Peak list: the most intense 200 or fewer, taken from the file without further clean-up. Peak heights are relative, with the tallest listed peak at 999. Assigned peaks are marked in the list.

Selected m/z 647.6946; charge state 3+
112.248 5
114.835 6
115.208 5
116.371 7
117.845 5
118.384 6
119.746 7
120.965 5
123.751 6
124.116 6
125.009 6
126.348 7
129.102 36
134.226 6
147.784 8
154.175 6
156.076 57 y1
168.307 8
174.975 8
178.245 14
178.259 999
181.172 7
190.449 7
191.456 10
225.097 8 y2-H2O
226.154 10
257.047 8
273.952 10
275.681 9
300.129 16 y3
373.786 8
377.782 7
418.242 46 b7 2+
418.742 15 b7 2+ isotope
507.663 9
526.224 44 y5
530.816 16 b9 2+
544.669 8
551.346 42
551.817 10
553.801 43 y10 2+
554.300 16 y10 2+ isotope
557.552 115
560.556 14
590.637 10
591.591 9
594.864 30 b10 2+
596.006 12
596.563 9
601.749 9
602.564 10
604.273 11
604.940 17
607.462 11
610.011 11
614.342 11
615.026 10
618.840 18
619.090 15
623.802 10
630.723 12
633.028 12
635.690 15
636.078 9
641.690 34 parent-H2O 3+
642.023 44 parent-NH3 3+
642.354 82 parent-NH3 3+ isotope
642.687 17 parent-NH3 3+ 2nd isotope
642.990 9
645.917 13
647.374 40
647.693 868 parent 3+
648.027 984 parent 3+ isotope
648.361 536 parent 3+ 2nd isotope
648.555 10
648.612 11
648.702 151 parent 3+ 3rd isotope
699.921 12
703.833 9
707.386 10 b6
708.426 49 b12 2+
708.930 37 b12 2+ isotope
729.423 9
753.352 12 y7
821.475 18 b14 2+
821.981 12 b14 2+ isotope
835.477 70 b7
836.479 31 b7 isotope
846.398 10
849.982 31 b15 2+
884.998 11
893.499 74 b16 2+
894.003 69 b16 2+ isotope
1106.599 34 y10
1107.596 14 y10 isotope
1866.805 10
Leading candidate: RSSKTFKPKKNIPEGSH
How sure: confident
Calculated monoisotopic mass: 1940.0592 Da
Error: +1.4 ppm
Backbone bonds with an ion: 8 of 16
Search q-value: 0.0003
Measured neutral mass: 1940.062 Da

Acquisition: Sample source (organism): Homo sapiens. Conditions of this sample: material: brain tumor tissue; clinical group: medulloblastoma; extract: HLA class II immunoprecipitation (Tü39 and L243). Enzyme: none (no digestion step). Instrument: Orbitrap Fusion Lumos (fragmentation by HCD).